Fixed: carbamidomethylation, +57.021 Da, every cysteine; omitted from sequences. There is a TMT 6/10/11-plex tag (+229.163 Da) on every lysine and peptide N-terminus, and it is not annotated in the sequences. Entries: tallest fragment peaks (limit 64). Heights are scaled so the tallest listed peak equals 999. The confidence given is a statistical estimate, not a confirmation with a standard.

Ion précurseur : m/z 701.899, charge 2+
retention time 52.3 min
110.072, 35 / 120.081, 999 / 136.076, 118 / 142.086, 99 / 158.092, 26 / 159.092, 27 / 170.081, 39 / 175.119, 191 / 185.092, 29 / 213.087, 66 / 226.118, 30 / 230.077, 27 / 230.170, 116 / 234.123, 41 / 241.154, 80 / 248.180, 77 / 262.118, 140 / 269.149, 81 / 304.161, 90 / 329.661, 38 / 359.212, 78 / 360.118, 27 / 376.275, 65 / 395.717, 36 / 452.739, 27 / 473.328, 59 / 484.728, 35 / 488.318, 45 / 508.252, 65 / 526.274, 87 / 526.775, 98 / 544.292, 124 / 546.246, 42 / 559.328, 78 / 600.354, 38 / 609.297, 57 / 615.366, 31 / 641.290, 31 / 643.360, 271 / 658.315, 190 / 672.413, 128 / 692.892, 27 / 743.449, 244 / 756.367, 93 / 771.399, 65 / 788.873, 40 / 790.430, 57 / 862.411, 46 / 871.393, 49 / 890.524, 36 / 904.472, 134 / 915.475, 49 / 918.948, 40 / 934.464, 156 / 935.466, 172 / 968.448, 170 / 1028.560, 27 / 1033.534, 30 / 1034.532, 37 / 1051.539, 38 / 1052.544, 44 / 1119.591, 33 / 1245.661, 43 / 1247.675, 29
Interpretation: EQLWELLSR [90%]
PTMs: only the fixed ones
Elemental formula: C61[13C]4H104N15[15N]O18
Monoisotopic mass: 1401.7819 Da
Intensity explained: 11%
Bonds covered: 5 of 8
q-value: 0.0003
Taxon: Oceanidesulfovibrio marinus
Neutral mass: 1401.783 Da
Order taken from the database: Q2-L3, W4-E5, L7-S8
Annotation: 158.092 y1-NH3; 159.092 W immonium; 175.119 y1; 230.170 intact tag; 359.212 b1; 488.318 y4; 600.354 b3; 692.892 parent-H2O 2+; 915.475 b5; 1028.560 b6

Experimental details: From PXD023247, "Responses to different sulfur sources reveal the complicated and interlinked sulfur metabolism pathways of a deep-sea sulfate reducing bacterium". Species of origin: Oceanidesulfovibrio marinus. The peptides result from digestion with trypsin. Mass spectrometer Q Exactive Plus, fragmentation HCD.